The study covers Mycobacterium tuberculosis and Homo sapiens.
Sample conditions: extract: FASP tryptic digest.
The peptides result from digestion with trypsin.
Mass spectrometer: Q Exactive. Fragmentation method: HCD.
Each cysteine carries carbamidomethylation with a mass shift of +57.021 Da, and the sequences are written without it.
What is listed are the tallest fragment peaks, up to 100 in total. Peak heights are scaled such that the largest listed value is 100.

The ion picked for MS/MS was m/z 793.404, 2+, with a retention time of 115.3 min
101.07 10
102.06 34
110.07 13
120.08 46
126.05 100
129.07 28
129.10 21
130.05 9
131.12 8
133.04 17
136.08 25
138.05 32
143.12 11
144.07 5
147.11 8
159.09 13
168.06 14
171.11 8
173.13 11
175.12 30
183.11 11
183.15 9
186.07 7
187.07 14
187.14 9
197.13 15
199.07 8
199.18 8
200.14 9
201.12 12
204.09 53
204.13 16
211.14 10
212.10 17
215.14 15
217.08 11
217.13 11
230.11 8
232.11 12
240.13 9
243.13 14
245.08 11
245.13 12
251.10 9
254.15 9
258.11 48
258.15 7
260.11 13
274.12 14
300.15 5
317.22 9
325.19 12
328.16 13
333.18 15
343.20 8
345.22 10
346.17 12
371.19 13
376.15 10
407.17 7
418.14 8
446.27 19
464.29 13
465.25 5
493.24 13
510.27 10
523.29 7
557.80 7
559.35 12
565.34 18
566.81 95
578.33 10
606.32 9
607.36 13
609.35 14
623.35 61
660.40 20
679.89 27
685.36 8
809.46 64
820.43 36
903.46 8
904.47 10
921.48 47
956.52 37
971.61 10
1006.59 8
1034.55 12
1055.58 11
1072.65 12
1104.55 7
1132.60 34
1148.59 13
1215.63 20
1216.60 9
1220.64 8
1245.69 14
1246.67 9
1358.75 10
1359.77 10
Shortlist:
#1 AGELCVFPFTFLGK (confident, 99%)
Mods: only the fixed ones
Elemental formula: C76H112N16O19S
Monoisotopic mass: 1584.8010 Da
Bonds covered: 11 of 13
From protein: Matrix metalloproteinase-9 (MMP9, P14780)
Location: 343-356
Precursor neutral mass: 1584.793 Da
Specificity: one end was not made by the enzyme
Peaks accounted for:
a2: 101.07
immonium E: 102.06
immonium F: 120.08
b2: 129.07
y1-H2O: 129.10
immonium C(cam): 133.04
y1: 147.11
y2: 204.13
a3: 230.11
b3: 258.11
int GEL: 300.15
y3: 317.22
int PFT-H2O: 328.16
a4: 343.20
int PFT: 346.17
b4: 371.19
int CVF: 407.17
y4-H2O: 446.27
y4: 464.29
int FPFT: 493.24
y5: 565.34
y7: 809.46
y8: 956.52
y9: 1055.58
y10: 1215.63